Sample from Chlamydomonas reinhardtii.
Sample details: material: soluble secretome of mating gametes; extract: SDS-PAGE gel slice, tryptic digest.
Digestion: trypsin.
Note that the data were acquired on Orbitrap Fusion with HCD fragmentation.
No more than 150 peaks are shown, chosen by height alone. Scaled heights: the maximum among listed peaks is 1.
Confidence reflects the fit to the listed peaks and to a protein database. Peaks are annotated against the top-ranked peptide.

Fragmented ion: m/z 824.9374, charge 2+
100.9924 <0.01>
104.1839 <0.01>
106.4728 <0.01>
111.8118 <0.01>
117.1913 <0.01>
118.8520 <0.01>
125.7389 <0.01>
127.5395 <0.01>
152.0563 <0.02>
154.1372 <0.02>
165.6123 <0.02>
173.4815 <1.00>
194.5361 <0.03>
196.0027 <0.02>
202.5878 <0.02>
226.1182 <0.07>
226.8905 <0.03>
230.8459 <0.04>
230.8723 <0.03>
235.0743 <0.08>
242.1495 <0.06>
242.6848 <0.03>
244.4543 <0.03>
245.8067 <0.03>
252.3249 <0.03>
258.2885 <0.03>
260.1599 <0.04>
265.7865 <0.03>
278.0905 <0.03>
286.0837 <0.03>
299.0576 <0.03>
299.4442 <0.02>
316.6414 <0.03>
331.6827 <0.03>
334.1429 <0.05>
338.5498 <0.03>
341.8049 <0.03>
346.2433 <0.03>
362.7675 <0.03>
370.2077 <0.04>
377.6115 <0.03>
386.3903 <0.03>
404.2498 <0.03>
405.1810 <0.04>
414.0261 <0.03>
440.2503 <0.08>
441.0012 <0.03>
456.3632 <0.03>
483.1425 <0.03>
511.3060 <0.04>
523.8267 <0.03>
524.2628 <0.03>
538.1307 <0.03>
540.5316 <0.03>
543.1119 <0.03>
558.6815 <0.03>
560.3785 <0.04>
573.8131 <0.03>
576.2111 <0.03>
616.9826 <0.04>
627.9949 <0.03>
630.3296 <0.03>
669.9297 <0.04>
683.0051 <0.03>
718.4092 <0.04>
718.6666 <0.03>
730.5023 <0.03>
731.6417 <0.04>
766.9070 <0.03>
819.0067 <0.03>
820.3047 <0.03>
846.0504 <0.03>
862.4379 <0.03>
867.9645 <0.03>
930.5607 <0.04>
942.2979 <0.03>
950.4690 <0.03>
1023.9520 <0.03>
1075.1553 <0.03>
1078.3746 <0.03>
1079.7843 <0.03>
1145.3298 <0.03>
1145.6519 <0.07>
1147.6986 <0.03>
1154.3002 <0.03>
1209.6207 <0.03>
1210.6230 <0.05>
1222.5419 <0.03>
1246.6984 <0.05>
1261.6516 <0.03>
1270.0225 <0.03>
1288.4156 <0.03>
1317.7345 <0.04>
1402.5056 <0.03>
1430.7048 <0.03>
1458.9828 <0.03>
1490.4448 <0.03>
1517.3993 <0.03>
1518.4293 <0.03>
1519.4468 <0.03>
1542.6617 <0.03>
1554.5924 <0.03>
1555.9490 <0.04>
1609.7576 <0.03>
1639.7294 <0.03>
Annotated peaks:
260.1599	y2
1209.6207	y13
440.2503	b5
1261.6516	b15
242.1495	y2-H2O
370.2077	y3-H2O
Assignment: ITPGAPGPSAAAQAAQQL 60%; anything else 40%
Observed mass: 1647.860 Da